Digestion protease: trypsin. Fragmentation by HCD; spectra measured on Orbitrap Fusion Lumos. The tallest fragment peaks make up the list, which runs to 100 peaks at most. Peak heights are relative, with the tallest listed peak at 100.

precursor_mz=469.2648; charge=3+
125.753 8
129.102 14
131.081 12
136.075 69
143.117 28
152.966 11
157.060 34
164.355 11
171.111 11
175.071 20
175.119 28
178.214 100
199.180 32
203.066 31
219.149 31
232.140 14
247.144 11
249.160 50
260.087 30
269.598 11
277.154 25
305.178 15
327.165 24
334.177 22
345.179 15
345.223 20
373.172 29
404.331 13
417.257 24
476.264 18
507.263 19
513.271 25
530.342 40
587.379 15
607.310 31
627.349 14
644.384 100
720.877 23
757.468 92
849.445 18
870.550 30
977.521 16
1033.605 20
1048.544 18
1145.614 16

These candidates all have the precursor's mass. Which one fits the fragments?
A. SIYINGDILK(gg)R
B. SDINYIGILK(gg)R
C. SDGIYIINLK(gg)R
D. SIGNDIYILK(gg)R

C, sequence SDGIYIINLK(gg)R.

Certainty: confident
Identified fragments:
* 136.075 = Y immonium
* 143.117 = internal GI-CO
* 171.111 = internal GI
* 175.071 = a2
* 175.119 = y1
* 203.066 = b2
* 249.160 = internal IY-CO
* 260.087 = b3
* 277.154 = internal IY
* 334.177 = internal GIY
* 345.179 = a4
* 373.172 = b4
* 417.257 = y2
* 530.342 = y3
* 644.384 = y4
* 757.468 = y5
* 870.550 = y6